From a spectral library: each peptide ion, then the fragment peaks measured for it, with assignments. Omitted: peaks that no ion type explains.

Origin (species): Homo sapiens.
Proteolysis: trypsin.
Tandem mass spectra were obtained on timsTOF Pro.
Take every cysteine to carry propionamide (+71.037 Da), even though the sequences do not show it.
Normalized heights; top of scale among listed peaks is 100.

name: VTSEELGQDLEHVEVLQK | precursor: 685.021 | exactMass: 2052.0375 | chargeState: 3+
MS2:
'270.146' '11' b3-H2O
'301.117' '16' int. GQD
'388.257' '10' y3
'417.198' '10' b4
'426.754' '14' y7²⁺
'447.174' '15' int. TSEE
'459.212' '9' int. SEEL
'487.323' '24' y4
'528.233' '12' b5-H2O
'546.240' '10' b5
'605.331' '11' y10²⁺
'616.369' '24' y5
'669.355' '16' y11²⁺
'697.869' '100' y12²⁺
'698.349' '8' b7-H2O
'715.428' '21' y6
'754.411' '43' y13²⁺
'754.912' '48' y13²⁺ isotope
'818.930' '51' y14²⁺
'852.490' '27' y7
'874.955' '10' y15-NH3²⁺
'883.453' '18' y15²⁺
'883.958' '36' y15²⁺ isotope
'926.971' '89' y16²⁺
'968.990' '10' y17-NH3²⁺
'977.491' '16' y17²⁺
'977.992' '31' y17²⁺ isotope
'1094.637' '12' y9
END
Match confidence: 99%

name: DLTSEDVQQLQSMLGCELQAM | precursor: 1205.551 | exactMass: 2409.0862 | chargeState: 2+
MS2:
'331.144' '53' y3-H2O
'349.155' '41' y3
'462.238' '51' y4
'760.336' '53' b7
'822.355' '100' y7
'888.388' '69' b8
'935.420' '41' y8
'1016.455' '73' b9
'1066.469' '60' y9
'1129.553' '34' b10
'1153.514' '67' y10
'1257.595' '26' b11
'1281.551' '52' y11
'1377.610' '24' y12-NH3
'1458.667' '33' b13-NH3
END
Match confidence: 99%

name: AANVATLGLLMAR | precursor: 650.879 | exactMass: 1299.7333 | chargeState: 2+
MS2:
'240.098' '2' b3-NH3
'257.126' '11' b3
'286.177' '4' int. ATL
'328.198' '10' a4
'339.168' '2' b4-NH3
'356.193' '7' b4
'360.168' '6' y3-NH3
'377.196' '8' y3
'410.201' '4' b5-NH3
'427.227' '5' b5
'464.278' '5' y9-H2O²⁺
'490.280' '13' y4
'510.268' '4' b6-H2O
'511.251' '4' b6-NH3
'528.277' '5' b6
'603.364' '10' y5
'641.863' '5' precursor-H2O²⁺
'642.369' '5' precursor-H2O²⁺ isotope
'660.385' '58' y6
'681.354' '4' b8-NH3
'773.468' '29' y7
'857.483' '3' y8-NH3
'874.518' '72' y8
'927.541' '7' y9-H2O
'945.555' '100' y9
'1044.617' '16' y10
END
Match confidence: 99%